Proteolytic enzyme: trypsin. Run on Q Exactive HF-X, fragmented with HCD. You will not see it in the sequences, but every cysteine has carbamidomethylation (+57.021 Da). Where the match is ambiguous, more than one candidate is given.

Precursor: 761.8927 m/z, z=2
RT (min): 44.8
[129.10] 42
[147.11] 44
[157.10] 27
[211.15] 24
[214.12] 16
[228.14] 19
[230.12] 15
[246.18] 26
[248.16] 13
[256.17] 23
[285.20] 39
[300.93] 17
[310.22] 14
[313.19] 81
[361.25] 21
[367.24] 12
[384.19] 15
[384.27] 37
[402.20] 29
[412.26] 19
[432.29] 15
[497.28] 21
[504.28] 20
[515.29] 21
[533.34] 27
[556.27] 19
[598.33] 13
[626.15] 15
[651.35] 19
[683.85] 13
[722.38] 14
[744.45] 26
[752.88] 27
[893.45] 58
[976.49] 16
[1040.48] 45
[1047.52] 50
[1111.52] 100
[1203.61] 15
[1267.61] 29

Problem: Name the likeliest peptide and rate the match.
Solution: VGVGVAM(+15.99)GNAFEEVK
Confidence: almost certain, 99%

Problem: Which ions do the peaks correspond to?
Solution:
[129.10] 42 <a2>
[147.11] 44 <y1>
[157.10] 27 <b2>
[211.15] 24 <none>
[214.12] 16 <internal-GVG>
[228.14] 19 <internal-GVA>
[230.12] 15 <none>
[246.18] 26 <y2>
[248.16] 13 <none>
[256.17] 23 <b3>
[285.20] 39 <a4>
[300.93] 17 <none>
[310.22] 14 <none>
[313.19] 81 <b4>
[361.25] 21 <none>
[367.24] 12 <none>
[384.19] 15 <none>
[384.27] 37 <none>
[402.20] 29 <none>
[412.26] 19 <b5>
[432.29] 15 <none>
[497.28] 21 <none>
[504.28] 20 <y4>
[515.29] 21 <none>
[533.34] 27 <none>
[556.27] 19 <y10^2+>
[598.33] 13 <none>
[626.15] 15 <none>
[651.35] 19 <y5>
[683.85] 13 <y13^2+>
[722.38] 14 <y6>
[744.45] 26 <none>
[752.88] 27 <precursor-H2O^2+>
[893.45] 58 <y8>
[976.49] 16 <y9-CH4SO>
[1040.48] 45 <y9>
[1047.52] 50 <y10-CH4SO>
[1111.52] 100 <y10>
[1203.61] 15 <y12-CH4SO>
[1267.61] 29 <y12>

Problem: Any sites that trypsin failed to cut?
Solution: Zero missed sites.

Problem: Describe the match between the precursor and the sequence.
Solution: That is an error of +13.9 ppm, since the calculated m/z is 761.8821.